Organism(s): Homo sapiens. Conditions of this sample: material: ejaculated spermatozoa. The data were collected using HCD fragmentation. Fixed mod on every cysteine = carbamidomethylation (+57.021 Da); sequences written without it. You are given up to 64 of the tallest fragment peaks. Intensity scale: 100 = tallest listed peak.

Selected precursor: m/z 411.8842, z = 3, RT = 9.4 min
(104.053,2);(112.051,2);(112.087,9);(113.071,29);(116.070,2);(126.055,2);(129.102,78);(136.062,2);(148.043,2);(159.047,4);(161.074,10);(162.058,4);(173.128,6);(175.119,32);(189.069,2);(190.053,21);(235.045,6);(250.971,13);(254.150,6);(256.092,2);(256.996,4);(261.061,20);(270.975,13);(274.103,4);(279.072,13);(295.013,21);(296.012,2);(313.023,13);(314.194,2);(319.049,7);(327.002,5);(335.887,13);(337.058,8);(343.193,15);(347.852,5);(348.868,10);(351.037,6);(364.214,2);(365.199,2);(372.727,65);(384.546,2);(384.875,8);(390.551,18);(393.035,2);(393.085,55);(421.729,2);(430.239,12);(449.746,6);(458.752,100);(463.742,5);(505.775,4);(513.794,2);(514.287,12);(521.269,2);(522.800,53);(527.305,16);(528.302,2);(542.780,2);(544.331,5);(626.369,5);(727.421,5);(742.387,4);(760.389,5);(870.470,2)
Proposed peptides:
- [Acetyl]-M[Oxidation]KGDTVNVRR, probability 99%
Theoretical neutral mass: 1232.6296 Da; Bond coverage: 6 of 9; Observed mass: 1232.631 Da; Order not fixed by the main ion series: T5-V6, N7-R9
Fragment ions:
458.752 → y8++
372.727 → y6++
522.800 → y9++
175.119 → y1
190.053 → b1
390.551 → p-CH4SO+++
527.305 → y4-NH3
430.239 → y7++
514.287 → y9-NH3++
348.868 → y9+++
112.087 → Imm-R-NH3
254.150 → b2-CH4SO
449.746 → y8-H2O++
544.331 → y4
727.421 → y6-NH3
626.369 → y5-NH3
162.058 → a1
274.103 → GDT internal
513.794 → y9-H2O++
104.053 → Imm-M
421.729 → y7-NH3++
364.214 → y6-NH3++
256.092 → GDT-H2O internal
314.194 → y2-NH3